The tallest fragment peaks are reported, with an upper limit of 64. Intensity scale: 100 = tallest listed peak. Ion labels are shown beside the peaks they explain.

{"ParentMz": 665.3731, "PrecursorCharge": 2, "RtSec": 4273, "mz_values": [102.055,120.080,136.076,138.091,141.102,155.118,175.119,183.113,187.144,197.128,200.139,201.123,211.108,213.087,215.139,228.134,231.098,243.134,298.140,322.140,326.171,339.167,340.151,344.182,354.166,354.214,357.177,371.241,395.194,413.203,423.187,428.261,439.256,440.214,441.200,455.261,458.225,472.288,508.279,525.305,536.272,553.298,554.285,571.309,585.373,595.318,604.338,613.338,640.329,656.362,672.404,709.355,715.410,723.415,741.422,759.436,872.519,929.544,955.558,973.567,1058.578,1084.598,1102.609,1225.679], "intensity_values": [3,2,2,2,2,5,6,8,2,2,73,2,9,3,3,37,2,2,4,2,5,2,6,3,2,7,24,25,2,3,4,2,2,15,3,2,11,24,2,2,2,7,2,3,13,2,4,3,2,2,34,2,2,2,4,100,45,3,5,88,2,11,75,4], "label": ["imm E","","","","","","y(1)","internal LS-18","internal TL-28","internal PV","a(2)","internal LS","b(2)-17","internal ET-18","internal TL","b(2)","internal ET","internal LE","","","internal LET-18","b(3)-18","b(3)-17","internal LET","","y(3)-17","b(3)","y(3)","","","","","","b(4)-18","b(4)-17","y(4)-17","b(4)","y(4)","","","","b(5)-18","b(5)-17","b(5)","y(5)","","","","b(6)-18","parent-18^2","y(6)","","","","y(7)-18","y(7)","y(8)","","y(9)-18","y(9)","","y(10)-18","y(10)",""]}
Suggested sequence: NLETLSSLTPVR
Confidence in the match: near certain, 99%
Other contenders: nothing close
PTMs: none; Molecular formula: C57H100N16O20; Mass error: +1.3 ppm; Explained intensity: 91%; Cleavages seen: 9 of 11; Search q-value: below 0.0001; Precursor neutral mass: 1328.732 Da; Residues the ladder does not order: N1-L2, P10-V11

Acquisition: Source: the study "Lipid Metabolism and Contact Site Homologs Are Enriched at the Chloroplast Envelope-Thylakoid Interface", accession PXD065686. Sample origin: Lathyrus oleraceus. Experimental condition: material: chloroplast membrane fraction; extract: sucrose gradient membrane fraction, in-gel tryptic digest. Proteolytic enzyme: trypsin. Run on Orbitrap Eclipse.